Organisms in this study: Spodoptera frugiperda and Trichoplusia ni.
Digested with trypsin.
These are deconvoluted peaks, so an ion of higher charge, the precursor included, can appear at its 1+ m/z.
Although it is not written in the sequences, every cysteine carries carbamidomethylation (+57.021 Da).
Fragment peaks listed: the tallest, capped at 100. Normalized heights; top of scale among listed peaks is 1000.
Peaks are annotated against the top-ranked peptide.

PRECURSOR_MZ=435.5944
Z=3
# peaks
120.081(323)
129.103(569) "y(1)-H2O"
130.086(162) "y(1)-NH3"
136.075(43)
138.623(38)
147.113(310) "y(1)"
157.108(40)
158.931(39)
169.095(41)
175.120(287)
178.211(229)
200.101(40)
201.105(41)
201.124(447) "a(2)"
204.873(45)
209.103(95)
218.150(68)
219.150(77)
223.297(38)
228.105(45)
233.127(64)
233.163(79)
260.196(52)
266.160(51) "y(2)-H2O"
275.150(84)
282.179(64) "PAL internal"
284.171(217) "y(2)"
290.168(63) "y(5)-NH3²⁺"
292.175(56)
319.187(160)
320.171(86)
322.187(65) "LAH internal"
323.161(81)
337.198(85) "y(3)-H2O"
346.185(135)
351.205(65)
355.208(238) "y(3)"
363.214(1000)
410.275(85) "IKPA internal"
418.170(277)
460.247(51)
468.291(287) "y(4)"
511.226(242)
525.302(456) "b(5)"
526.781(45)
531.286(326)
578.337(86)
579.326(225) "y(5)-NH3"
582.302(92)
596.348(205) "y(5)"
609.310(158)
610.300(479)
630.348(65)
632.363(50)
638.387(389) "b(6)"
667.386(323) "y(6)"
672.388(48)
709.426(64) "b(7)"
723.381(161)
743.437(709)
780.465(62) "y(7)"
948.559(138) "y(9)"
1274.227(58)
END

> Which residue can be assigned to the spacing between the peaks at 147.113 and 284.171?
Peak-to-peak difference 137.058; matches histidine (H), residue mass 137.059.

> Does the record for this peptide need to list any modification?
The answer is no.

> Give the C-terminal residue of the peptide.
Lysine (K).

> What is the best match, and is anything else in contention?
{"DIKPALAQLAHK": "99%"}

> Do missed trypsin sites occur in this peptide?
No, none.